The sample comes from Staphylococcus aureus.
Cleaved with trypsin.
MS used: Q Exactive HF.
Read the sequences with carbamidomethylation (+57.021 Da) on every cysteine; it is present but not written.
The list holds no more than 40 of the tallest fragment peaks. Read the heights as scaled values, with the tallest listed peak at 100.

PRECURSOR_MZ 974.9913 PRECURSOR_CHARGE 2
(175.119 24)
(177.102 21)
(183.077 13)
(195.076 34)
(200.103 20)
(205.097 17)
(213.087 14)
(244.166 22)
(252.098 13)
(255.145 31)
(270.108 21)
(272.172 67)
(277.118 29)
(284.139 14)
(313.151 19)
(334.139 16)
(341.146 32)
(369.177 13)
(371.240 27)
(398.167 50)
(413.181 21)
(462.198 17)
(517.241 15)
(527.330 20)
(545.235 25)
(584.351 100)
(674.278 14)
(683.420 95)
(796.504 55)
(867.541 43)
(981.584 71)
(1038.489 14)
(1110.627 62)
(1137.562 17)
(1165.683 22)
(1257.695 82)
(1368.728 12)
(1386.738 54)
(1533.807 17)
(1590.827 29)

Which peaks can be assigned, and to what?
175.119	y(1)
272.172	y(2)
371.240	y(3)
527.330	y(5)
584.351	y(6)
683.420	y(7)
796.504	y(8)
867.541	y(9)
981.584	y(10)
1110.627	y(11)
1257.695	y(12)
1386.738	y(13)
1533.807	y(14)
1590.827	y(15)
255.145	y(2)-NH3
1368.728	y(13)-H2O
213.087	b(2)-H2O
270.108	b(3)-H2O
341.146	b(4)-H2O
398.167	b(5)-H2O
545.235	b(6)-H2O
674.278	b(7)-H2O
177.102	int(GF-CO)
205.097	int(GF)
277.118	int(FE)
334.139	int(GFE)
462.198	int(FENA)

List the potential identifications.
1. ETGAGFEFENAIVGGVVPR (0.99)

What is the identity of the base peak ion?
m/z 584.351, ion y(6), the last 6 residues (GGVVPR), charge 1+.

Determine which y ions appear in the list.
y1, y2, y3, y5, y6, y7, y8, y9, y10, y11, y12, y13, y14 and y15.

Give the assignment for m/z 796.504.
m/z 796.504 is y(8): the last 8 residues (IVGGVVPR), charge 1+.